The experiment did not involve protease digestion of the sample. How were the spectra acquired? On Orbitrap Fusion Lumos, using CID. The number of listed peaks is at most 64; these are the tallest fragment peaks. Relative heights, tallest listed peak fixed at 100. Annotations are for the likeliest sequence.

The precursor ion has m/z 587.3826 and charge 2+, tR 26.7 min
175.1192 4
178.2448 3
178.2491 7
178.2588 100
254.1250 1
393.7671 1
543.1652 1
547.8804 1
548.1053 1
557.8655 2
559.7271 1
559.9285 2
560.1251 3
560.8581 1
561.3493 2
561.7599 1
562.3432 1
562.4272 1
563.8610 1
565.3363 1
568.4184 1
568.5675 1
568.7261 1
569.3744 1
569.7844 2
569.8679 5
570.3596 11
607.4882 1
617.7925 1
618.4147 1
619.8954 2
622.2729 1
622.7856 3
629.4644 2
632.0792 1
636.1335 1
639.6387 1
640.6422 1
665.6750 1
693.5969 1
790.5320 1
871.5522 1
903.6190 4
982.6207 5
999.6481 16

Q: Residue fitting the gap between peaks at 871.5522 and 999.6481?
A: Between the peaks lies a gap of 128.0959, matching lysine (K), for which the residue mass is 128.0950.

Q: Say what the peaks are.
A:
y(1): 175.1192
y(6): 790.5320
y(7): 903.6190
b(7): 871.5522
b(8): 999.6481
b(2)-NH3: 254.1250
b(8)-NH3: 982.6207

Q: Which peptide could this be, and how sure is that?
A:
  NRIKFVIKR | 0.99